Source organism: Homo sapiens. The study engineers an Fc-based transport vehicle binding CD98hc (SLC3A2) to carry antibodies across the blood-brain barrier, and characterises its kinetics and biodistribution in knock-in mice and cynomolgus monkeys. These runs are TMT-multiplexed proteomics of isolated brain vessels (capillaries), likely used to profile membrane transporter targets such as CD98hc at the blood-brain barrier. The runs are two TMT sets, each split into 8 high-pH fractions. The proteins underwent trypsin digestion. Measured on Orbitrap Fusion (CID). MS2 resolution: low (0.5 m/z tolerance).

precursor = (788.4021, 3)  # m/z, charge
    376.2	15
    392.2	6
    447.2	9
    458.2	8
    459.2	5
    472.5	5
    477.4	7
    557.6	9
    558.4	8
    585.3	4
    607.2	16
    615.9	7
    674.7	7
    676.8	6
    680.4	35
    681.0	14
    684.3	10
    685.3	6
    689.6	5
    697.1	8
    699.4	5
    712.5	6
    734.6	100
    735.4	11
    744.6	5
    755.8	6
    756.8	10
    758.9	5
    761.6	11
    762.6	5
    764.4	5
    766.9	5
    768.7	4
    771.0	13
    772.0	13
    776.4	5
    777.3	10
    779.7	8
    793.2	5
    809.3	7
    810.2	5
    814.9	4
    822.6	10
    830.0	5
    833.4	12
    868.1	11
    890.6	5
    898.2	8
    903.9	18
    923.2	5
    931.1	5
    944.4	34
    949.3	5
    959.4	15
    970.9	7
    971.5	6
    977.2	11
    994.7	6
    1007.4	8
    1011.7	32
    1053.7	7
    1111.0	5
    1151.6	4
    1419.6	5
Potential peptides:
#1 ASVPTIQDQASAMQLSQC[Carbamidomethyl]AK[TMT6plex]	99%
Precursor mass error: +0.9 ppm
Cleavages seen: 11 of 19
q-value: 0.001
Taxon: Homo sapiens
Observed mass: 2362.184 Da
Labelled peaks:
376.2: y1
447.2: y2
607.2: y3
822.6: y5
676.8: y10 2+
712.5: y11 2+
776.4: y12 2+
898.2: y14 2+
1053.7: y17 2+
1011.7: b10
585.3: b12 2+
814.9: b16 2+
959.4: b18 2+
680.4: b7-NH3
1151.6: b12-H2O